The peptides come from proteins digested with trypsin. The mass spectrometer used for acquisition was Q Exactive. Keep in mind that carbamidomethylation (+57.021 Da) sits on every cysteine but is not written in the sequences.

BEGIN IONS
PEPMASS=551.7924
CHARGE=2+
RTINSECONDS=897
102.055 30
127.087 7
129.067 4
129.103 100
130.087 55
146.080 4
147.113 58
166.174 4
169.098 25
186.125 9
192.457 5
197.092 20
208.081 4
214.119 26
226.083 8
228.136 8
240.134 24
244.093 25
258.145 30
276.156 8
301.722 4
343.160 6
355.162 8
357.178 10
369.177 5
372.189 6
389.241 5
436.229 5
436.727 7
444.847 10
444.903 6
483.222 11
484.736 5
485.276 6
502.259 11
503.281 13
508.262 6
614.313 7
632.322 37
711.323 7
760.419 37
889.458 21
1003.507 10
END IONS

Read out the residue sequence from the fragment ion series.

Since the precursor at m/z 551.7924 has charge 2+, its neutral mass is 1101.570 Da.

y fragments, read from the C-terminus, starting with one water and one proton (19.018):
y1 147.113: +128.095 = K
y2 276.156: +129.043 = E
y3 389.241: +113.085 = L/I
y4 503.281: +114.040 = N
y5 632.322: +129.041 = E
y6 760.419: +128.097 = K
y7 889.458: +129.039 = E
y8 1003.507: +114.049 = N
From the final y ion to the whole peptide (MH+): 99.07 = V

Here is the b series, read from the N-terminus and starting from a proton (1.007):
b2 214.119: +213.112 = a gap (could be G + R, or N + V, in either order)
b3 343.160: +129.041 = E

The matching peptide is VNEKENLEK; 1101.567 Da is its calculated mass. Telling L from I takes more than these masses.

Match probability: 99%
Peak identities: 102.06 = imm(E), 129.10 = y1-H2O, 130.09 = y1-NH3, 147.11 = y1, 186.13 = a2, 197.09 = b2-NH3, 214.12 = b2, 226.08 = int(NE-H2O), 228.14 = int(NL), 244.09 = int(NE), 258.15 = y2-H2O, 276.16 = y2, 343.16 = b3, 357.18 = int(ENL), 372.19 = int(NEK), 389.24 = y3, 436.23 = y7-H2O(2+), 436.73 = y7-NH3(2+), 485.28 = y4-H2O, 502.26 = y8(2+), 503.28 = y4, 614.31 = y5-H2O, 632.32 = y5, 760.42 = y6, 889.46 = y7, 1003.51 = y8